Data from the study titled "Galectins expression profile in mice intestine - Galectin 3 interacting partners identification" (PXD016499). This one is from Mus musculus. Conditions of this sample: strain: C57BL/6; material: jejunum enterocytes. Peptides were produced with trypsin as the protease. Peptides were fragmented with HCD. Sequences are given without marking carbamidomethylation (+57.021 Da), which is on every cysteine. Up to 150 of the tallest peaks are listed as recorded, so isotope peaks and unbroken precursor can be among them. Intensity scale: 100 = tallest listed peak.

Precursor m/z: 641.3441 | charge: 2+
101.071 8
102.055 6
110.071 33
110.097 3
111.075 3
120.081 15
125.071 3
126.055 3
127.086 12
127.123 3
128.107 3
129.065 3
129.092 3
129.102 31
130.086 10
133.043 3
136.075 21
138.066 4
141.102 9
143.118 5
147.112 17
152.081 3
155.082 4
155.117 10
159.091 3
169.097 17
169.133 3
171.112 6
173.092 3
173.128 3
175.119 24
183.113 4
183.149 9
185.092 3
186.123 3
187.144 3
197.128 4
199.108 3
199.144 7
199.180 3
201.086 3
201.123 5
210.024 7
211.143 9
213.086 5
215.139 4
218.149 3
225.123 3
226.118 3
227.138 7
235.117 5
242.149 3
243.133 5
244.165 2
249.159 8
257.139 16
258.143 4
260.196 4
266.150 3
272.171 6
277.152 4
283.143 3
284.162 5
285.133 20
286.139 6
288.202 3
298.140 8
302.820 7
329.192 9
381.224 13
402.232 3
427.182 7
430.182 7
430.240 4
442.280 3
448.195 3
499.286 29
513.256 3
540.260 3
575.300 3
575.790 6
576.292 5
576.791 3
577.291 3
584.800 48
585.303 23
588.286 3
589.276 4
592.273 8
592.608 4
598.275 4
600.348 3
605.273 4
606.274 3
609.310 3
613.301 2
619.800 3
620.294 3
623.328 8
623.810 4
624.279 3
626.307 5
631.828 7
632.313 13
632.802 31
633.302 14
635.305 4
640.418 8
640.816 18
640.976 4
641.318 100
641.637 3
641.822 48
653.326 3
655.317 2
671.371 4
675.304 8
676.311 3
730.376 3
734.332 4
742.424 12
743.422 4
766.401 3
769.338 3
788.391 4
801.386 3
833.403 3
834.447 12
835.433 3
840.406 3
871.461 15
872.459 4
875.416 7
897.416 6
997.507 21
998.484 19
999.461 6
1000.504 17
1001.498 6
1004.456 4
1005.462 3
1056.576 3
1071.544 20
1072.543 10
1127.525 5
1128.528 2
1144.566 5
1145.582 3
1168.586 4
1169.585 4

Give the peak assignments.
101.071 = imm Q | 102.055 = imm E | 175.119 = y1+ | 183.149 = a2+ | 211.143 = b2+ | 272.171 = y2+ | 298.140 = internal PAE | 329.192 = y3+ | 427.182 = internal PAEE | 442.280 = y4+ | 540.260 = b5+ | 575.790 = y11-H2O++ | 576.292 = y11-H2O++ isotope | 576.791 = y11-H2O++ 2nd isotope | 577.291 = y11-H2O++ 3rd isotope | 584.800 = y11++ | 585.303 = y11++ isotope | 742.424 = y7+ | 743.422 = y7+ isotope | 840.406 = b8+ | 871.461 = y8+ | 872.459 = y8+ isotope | 1000.504 = y9+ | 1071.544 = y10+ | 1072.543 = y10+ isotope | 1168.586 = y11+ | 1169.585 = y11+ isotope

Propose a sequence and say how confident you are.
#1 IPAEETAQLGPR (0.99)

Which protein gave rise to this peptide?
Spatacsin (Spg11, Q3UHA3), residues 30 to 41.

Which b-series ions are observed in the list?
b2, b5 and b8.

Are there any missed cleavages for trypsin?
No site was missed.